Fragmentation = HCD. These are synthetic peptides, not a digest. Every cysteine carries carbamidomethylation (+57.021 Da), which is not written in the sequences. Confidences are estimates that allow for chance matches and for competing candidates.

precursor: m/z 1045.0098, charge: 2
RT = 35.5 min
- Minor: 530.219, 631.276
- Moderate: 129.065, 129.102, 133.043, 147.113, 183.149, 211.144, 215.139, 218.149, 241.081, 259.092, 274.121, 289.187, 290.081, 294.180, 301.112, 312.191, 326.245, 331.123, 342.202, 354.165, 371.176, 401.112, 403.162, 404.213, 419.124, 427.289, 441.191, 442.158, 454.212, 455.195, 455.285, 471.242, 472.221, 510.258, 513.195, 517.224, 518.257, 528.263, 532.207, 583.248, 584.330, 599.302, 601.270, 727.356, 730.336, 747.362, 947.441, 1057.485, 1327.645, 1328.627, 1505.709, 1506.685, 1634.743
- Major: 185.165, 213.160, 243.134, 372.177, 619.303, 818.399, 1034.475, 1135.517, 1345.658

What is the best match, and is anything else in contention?
LVIEECPLTSEAQTNDAAK
How sure: secure

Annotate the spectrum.
y1-H2O at 129.102; immonium C(cam) at 133.043; y1 at 147.113; internal PL-CO at 183.149; a2 at 185.165; internal PL at 211.144; b2 at 213.160; internal LT at 215.139; y2 at 218.149; internal EE-H2O at 241.081; internal IE at 243.134; internal EE at 259.092; y3 at 289.187; internal EC at 290.081; internal PLT-H2O at 294.180; internal NDA at 301.112; internal PLT at 312.191; b3 at 326.245; internal TND at 331.123; internal VIE at 342.202; internal IEE-H2O at 354.165; internal CPL at 371.176; internal IEE at 372.177; internal EEC-H2O at 401.112; y4 at 404.213; internal EEC at 419.124; a4 at 427.289; b4 at 455.285; internal VIEE at 471.242; internal CPLT at 472.221; y5 at 518.257; internal PLTSE at 528.263; internal IEEC at 532.207; b5 at 584.330; internal PLTSEA at 599.302; y6 at 619.303; y7-NH3 at 730.336; y7 at 747.362; y8 at 818.399; y9 at 947.441; y10 at 1034.475; y11 at 1135.517; y13-H2O at 1327.645; y13-NH3 at 1328.627; y13 at 1345.658; y15 at 1634.743

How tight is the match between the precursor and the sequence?
The error is +0.3 ppm, given a calculated m/z of 1045.0095.